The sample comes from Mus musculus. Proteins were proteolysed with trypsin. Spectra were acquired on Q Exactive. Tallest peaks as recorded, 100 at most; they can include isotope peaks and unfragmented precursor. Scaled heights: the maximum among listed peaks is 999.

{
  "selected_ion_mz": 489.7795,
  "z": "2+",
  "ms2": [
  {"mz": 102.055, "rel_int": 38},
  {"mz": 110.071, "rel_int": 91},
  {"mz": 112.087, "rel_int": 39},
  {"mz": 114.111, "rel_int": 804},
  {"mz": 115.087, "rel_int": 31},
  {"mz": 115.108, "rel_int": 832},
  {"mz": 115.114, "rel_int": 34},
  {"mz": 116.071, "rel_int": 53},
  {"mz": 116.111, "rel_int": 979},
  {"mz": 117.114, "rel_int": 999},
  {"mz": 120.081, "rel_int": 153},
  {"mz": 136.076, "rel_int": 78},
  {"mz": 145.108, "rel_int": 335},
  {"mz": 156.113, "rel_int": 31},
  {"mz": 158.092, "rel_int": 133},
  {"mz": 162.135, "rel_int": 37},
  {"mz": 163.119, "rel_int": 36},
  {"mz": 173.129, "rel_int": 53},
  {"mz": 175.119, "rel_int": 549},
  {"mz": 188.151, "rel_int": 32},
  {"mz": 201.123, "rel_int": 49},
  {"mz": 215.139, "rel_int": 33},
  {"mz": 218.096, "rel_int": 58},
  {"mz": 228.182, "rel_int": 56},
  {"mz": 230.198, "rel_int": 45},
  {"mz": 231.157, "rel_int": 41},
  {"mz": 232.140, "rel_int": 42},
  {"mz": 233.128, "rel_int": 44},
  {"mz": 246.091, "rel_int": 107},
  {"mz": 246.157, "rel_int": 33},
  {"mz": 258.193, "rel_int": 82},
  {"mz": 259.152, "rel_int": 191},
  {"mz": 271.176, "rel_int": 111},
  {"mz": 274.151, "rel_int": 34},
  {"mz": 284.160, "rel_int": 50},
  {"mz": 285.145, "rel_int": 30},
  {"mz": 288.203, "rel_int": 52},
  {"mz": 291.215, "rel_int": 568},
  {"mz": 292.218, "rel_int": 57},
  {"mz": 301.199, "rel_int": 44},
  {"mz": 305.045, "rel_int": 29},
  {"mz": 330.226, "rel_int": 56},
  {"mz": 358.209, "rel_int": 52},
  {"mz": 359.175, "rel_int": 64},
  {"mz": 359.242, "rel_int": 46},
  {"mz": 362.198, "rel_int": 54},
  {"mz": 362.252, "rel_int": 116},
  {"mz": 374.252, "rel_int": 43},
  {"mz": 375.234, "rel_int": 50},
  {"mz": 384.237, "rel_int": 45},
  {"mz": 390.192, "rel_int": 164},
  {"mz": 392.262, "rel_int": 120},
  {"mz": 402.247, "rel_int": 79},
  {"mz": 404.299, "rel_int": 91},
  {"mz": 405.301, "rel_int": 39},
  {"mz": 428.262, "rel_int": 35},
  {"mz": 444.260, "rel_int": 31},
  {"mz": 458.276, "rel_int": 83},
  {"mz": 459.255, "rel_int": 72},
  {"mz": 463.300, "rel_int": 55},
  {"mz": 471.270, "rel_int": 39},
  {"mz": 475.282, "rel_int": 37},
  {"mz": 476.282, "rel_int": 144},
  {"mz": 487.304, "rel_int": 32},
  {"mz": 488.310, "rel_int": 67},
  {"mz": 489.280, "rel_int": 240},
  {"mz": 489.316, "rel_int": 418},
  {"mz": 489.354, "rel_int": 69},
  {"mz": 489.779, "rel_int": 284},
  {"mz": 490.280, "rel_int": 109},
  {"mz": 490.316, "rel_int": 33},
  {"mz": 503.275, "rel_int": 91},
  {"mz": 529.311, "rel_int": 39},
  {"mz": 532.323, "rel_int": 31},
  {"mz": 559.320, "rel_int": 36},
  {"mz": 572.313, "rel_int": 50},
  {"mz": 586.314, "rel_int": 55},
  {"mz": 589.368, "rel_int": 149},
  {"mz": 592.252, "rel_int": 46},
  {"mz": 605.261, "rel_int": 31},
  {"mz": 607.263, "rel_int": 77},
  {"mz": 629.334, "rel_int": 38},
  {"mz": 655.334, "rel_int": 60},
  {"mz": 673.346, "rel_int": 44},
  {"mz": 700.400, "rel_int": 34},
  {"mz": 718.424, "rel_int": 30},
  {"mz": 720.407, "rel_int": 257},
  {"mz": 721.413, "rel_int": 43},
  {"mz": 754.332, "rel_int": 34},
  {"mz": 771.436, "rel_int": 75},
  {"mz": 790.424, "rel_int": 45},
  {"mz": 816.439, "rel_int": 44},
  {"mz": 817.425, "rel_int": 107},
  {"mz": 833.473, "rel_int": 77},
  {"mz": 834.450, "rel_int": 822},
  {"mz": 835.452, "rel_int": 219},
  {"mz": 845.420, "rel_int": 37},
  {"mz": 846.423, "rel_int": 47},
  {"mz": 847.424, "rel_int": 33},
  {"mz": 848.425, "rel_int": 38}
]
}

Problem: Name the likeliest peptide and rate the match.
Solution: (+144.10)-NMITSLR [very strong]

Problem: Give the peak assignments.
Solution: imm(R-NH3) 112.087, tag reporter 114.111, tag reporter 115.108, tag reporter 115.114, tag reporter 116.111, tag reporter 117.114, tag ion 145.108, y1-NH3+ 158.092, y1+ 175.119, a1+ 231.157, b1+ 259.152, y2-NH3+ 271.176, y2+ 288.203, y3-NH3+ 358.209, a2+ 362.198, y3+ 375.234, b2+ 390.192, y4-H2O+ 458.276, y4-NH3+ 459.255, a3+ 475.282, y4+ 476.282, precursor++ 489.779, precursor++ M+1 490.280, b3+ 503.275, b4-H2O+ 586.314, y5+ 589.368, b5-H2O+ 673.346, y6+ 720.407, y6+ M+1 721.413

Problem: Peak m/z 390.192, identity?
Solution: The peak at m/z 390.192 is b2+: the first 2 residues (NM), charge 1+.